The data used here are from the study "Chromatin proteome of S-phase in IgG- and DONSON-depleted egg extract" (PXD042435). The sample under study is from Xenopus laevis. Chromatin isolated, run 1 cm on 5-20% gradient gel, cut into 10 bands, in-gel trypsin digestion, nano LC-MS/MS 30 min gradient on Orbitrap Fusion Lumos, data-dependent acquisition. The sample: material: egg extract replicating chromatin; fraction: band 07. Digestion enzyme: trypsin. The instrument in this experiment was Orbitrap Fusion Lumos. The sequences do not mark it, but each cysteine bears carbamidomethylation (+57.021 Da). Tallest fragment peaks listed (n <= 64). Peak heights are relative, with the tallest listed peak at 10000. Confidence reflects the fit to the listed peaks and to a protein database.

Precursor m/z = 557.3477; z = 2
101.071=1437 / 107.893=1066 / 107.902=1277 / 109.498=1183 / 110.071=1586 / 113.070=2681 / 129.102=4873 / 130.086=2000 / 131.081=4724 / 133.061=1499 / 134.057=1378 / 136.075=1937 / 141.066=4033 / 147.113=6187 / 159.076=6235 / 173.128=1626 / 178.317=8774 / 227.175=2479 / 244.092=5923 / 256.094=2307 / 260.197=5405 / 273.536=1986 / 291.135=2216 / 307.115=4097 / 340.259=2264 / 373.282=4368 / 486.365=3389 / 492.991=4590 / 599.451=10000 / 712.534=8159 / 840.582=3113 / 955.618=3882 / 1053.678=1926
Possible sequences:
1. GTDQILLLLK | confident, 99%
Monoisotopic mass: 1112.6805 Da
Bond coverage: 7 of 9
Source protein: Fanconi anemia group B protein (LOC108707919, A0A1L8HCW5)
Explained peaks:
  101.071 Imm-Q
  129.102 y1-H2O
  130.086 y1-NH3
  131.081 a2
  141.066 b2-H2O
  147.113 y1
  159.076 b2
  227.175 internal IL
  244.092 internal DQ
  256.094 b3-H2O
  260.197 y2
  340.259 internal ILL
  373.282 y3
  486.365 y4
  599.451 y5
  712.534 y6
  955.618 y8